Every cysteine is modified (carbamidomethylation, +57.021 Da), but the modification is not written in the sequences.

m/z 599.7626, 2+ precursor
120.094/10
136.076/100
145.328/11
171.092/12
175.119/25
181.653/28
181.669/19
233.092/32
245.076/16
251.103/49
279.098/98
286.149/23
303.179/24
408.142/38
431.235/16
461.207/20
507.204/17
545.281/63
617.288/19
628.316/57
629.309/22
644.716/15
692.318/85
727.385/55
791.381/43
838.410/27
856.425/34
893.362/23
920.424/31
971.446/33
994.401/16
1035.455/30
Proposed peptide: YDEVM[+15.9949]NQQR
Est. probability: 0.99
Mods: oxidation on M5
Monoisotopic mass: 1197.5084 Da
Precursor mass error: +1.8 ppm
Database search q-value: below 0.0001
Protein: Protein translocase subunit SecA 1 (secA1, P9WGP5)
Position in protein: 644-652
Measured neutral mass: 1197.511 Da
Order not shown by the fragments: none
Ions assigned: [(136.076, "imm. Y"), (175.119, "y1"), (245.076, "int. DE"), (251.103, "a2"), (279.098, "b2"), (286.149, "y2-NH3"), (303.179, "y2"), (408.142, "b3"), (431.235, "y3"), (507.204, "b4"), (545.281, "y4"), (628.316, "y5-CH4SO"), (692.318, "y5"), (727.385, "y6-CH4SO"), (791.381, "y6"), (856.425, "y7-CH4SO"), (920.424, "y7"), (1035.455, "y8")]

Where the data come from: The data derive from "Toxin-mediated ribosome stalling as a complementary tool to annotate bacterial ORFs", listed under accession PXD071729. Sample organism: Mycobacterium tuberculosis H37Rv. The proteins were cleaved with trypsin. The instrument in this experiment was Orbitrap Eclipse.